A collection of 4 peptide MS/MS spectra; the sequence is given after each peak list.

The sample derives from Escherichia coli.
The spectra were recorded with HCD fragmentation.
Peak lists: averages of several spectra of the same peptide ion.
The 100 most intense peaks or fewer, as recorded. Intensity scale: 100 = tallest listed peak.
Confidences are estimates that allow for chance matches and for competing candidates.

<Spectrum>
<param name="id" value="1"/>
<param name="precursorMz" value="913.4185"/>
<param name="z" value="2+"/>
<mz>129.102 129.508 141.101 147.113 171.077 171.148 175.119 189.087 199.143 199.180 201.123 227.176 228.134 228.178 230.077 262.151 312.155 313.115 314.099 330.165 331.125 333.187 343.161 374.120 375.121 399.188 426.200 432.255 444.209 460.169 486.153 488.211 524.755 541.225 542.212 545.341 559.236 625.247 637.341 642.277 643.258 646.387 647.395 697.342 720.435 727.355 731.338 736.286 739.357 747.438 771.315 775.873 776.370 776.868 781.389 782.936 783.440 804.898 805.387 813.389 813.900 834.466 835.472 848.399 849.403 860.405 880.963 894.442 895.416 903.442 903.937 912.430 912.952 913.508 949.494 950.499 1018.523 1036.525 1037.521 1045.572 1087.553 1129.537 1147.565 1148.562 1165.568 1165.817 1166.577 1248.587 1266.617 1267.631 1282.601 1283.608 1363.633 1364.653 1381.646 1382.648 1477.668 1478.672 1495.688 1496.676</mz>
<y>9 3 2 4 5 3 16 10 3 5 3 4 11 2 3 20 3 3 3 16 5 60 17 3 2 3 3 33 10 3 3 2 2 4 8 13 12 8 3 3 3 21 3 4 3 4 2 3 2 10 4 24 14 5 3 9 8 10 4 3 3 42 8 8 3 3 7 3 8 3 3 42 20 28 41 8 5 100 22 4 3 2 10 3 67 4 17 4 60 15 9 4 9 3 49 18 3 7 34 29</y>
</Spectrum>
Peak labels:
175.119 y1
189.087 a2
262.151 y2
312.155 b3-H2O
330.165 b3
333.187 y3
432.255 y4
542.212 b5-H2O
545.341 y5
643.258 b6-H2O
646.387 y6
647.395 y6 isotope
747.438 y7
805.387 y15++
834.466 y8
835.472 y8 isotope
949.494 y9
950.499 y9 isotope
1018.523 y10-H2O
1036.525 y10
1037.521 y10 isotope
1147.565 y11-H2O
1148.562 y11-H2O isotope
1165.568 y11
1166.577 y11 isotope
1266.617 y12
1267.631 y12 isotope
1363.633 y13-H2O
1364.653 y13-H2O isotope
1381.646 y13
1382.648 y13 isotope
1478.672 y14-H2O
Rank 1: TDLN(deam)DTESDSTTLVASR
Confidence: 99%
Residues the ladder does not order: T1-D2

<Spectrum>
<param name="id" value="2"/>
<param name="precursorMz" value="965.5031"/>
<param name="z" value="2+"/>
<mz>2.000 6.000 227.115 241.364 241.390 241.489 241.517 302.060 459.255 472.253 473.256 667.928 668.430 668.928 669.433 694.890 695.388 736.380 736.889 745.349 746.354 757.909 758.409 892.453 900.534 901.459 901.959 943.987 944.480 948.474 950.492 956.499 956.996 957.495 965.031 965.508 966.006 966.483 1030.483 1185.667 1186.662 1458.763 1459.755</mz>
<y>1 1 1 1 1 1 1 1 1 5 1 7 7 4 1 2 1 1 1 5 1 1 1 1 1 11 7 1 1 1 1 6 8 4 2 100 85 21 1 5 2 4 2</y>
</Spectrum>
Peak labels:
227.115 b2-NH3
459.255 y4
472.253 b4
473.256 b4 isotope
736.380 b14++
736.889 b14++ isotope
745.349 b7
746.354 b7 isotope
892.453 b17++
900.534 y8
956.499 precursor-H2O++
956.996 precursor-NH3++
957.495 precursor-NH3++ isotope
965.508 precursor++
966.006 precursor++ isotope
1030.483 b10
1185.667 y11
1186.662 y11 isotope
1458.763 y14
1459.755 y14 isotope
Rank 1: SRLDGTDVGETALRPSQK
Confidence: 90%
Residues the ladder does not order: S1-D4, G5-D7, V8-E10, T11-R14, P15-Q17

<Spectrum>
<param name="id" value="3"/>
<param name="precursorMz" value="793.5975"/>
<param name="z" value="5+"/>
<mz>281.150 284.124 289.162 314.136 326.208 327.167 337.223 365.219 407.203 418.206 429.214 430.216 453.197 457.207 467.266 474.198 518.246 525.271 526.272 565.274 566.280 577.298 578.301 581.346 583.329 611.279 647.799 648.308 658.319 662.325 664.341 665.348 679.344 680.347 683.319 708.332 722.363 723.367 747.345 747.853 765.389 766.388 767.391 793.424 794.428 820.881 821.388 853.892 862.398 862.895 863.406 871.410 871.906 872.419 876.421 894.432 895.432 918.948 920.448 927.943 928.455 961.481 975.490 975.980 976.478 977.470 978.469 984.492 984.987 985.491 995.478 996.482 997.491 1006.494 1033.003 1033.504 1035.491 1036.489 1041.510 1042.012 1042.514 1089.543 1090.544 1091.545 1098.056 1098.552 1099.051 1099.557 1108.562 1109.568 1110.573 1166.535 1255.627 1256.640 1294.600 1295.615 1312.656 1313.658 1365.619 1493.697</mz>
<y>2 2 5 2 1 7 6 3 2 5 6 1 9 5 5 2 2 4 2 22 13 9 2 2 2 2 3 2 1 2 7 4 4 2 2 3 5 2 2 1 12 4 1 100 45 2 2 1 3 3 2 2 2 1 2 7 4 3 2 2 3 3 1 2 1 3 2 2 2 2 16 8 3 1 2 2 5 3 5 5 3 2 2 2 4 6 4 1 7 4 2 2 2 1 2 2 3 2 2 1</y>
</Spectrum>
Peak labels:
289.162 y2
314.136 internal-PTD
407.203 b4
418.206 y3
518.246 b10++
565.274 y4
566.280 y4 isotope
647.799 b12++
648.308 b12++ isotope
664.341 y5
665.348 y5 isotope
683.319 b13++
722.363 b7
723.367 b7 isotope
747.345 b14++
747.853 b14++ isotope
765.389 y6
766.388 y6 isotope
767.391 y6 2nd isotope
820.881 b15++
821.388 b15++ isotope
862.398 b16-H2O++
862.895 b16-H2O++ isotope
863.406 b16-H2O++ 2nd isotope
871.410 b16++
871.906 b16++ isotope
872.419 b16++ 2nd isotope
876.421 y7-H2O
894.432 y7
895.432 y7 isotope
918.948 b17-H2O++
927.943 b17++
928.455 b17++ isotope
975.490 b18-H2O++
975.980 b18-H2O++ isotope
976.478 b18-H2O++ 2nd isotope
977.470 y8-H2O
978.469 y8-H2O isotope
984.492 b18++
984.987 b18++ isotope
985.491 b18++ 2nd isotope
995.478 y8
996.482 y8 isotope
997.491 y8 2nd isotope
1033.003 b19-NH3++
1033.504 b19-NH3++ isotope
1035.491 b10
1036.489 b10 isotope
1041.510 b19++
1042.012 b19++ isotope
1042.514 b19++ 2nd isotope
1089.543 b20-NH3++
1090.544 y9-H2O
1091.545 y9-H2O isotope
1098.056 b20++
1098.552 b20++ isotope
1099.051 b20++ 2nd isotope
1099.557 b20++ 3rd isotope
1108.562 y9
1109.568 y9 isotope
1110.573 y9 2nd isotope
1166.535 b11
1255.627 y10
1256.640 y10 isotope
1294.600 b12
1295.615 b12 isotope
1312.656 y11
1313.658 y11 isotope
1365.619 b13
1493.697 b14
Rank 1: TAPHPAFPTDMQAQFTLLNLVAEGTGFITETVFENR
Confidence: 99%
Residues the ladder does not order: T1-H4, P5-F7, P8-D10, V21-T25, N35-R36

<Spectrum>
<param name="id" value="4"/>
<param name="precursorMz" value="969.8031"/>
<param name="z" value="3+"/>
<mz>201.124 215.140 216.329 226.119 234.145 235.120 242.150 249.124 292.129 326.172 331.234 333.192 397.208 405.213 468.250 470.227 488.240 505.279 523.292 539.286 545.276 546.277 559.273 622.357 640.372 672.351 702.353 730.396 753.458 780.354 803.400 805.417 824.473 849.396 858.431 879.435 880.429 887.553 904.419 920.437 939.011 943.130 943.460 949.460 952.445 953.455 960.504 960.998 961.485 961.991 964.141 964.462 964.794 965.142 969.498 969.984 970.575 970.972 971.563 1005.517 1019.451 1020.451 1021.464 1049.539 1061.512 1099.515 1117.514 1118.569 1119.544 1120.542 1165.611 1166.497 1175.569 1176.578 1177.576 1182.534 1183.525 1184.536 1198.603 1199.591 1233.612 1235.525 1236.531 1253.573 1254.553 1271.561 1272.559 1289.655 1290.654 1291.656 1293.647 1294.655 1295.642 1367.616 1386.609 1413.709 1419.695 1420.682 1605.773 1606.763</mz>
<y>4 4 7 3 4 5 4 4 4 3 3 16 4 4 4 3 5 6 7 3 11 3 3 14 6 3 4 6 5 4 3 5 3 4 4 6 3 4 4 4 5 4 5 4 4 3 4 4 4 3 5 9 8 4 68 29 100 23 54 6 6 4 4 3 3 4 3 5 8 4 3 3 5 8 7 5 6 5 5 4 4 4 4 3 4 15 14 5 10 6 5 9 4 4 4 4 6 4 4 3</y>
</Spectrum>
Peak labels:
333.192 y2
470.227 b4-H2O
488.240 b4
545.276 y4
546.277 y4 isotope
559.273 b5
672.351 b6
730.396 y6
803.400 y13++
858.431 y7
964.141 precursor-NH3+++
964.462 precursor-NH3+++ isotope
964.794 precursor-NH3+++ 2nd isotope
965.142 precursor-NH3+++ 3rd isotope
1005.517 y8
1061.512 y18++
1099.515 b11-NH3
1118.569 y9
1233.612 y10
1290.654 y11
1291.656 y11 isotope
1419.695 y12
1420.682 y12 isotope
1605.773 y13
1606.763 y13 isotope
Rank 1: TEKEAINAGTTWWEGDLFQGKPDWK
Confidence: 99%
Residues the ladder does not order: T1-E4, A8-W12, G20-K21, P22-D23, W24-K25